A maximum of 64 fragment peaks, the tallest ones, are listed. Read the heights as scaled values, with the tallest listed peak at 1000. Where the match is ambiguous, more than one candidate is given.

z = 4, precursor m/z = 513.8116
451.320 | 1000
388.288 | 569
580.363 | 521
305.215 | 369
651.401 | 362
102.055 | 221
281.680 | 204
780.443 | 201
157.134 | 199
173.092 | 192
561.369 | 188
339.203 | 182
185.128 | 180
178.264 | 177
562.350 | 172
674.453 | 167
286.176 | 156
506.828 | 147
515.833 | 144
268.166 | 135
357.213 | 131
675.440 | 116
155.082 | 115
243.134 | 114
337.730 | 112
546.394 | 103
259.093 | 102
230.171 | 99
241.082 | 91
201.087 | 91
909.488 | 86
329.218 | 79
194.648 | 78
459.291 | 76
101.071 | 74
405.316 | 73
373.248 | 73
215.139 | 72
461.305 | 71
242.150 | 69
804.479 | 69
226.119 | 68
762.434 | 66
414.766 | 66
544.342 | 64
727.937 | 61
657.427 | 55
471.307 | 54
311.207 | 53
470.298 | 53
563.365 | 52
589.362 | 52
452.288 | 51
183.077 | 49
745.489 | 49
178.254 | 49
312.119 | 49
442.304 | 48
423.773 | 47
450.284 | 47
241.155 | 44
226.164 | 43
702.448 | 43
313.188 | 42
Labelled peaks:
| m/z | ion |
|---|---|
| 451.32 | y(1) +K[+304.2071] |
| 226.16 | y(1)(2+) |
| 580.36 | y(2) +E |
| 651.40 | y(3) +A |
| 780.44 | y(4) +E |
| 909.49 | y(5) +E |
| 727.94 | y(7)(2+) +K[+304.2071]L |
| 185.13 | b(2) +LA |
| 286.18 | b(3) +T |
| 357.21 | b(4) +A |
| 470.30 | b(5) +L |
| 515.83 | b(7)(2+) +QK[+304.2071] |
| 562.35 | y(2)-H2O |
| 281.68 | y(2)-H2O(2+) |
| 762.43 | y(4)-H2O |
| 268.17 | b(3)-H2O |
| 339.20 | b(4)-H2O |
| 452.29 | b(5)-H2O |
| 506.83 | b(7)-H2O(2+) |
| 563.37 | b(8)-H2O(2+) |
| 157.13 | a(2) |
| 329.22 | a(4) |
| 442.30 | a(5) |
| 155.08 | internal AT-H2O |
| 173.09 | internal AT |
| 183.08 | internal EA-H2O |
| 201.09 | internal EA |
| 215.14 | internal LE-CO |
| 241.08 | internal EE-H2O |
| 242.15 | internal LQ |
| 243.13 | internal LE |
| 259.09 | internal EE |
| 313.19 | internal ALQ |
| 546.39 | internal K[+304.2071]L |
| 561.37 | internal QK[+304.2071] |
| 657.43 | internal K[+304.2071]LE-H2O |
| 674.45 | internal LQK[+304.2071] |
| 675.44 | internal K[+304.2071]LE |
| 745.49 | internal ALQK[+304.2071] |
| 804.48 | internal K[+304.2071]LEE |
| 101.07 | immonium Q |
| 102.06 | immonium E |
| 305.22 | intact tag |
Interpretation: LATALQK[+304.2071]LEEAEK[+304.2071]
How sure: 99%
PTMs: a TMTpro tag on K7 and a TMTpro tag on K13 | Elemental formula: C79[13C]14H160N18[15N]4O28 | Precursor mass error: +2.4 ppm | Explained intensity: 77% | Bond coverage: 11 of 12 | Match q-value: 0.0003 | Observed mass: 2051.217 Da

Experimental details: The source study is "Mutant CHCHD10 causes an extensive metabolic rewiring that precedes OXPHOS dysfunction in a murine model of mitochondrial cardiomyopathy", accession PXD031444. The sample material stems from Mus musculus. Sample details: material: heart. Proteolysis: trypsin. Spectra were recorded on Orbitrap Fusion Lumos using HCD fragmentation.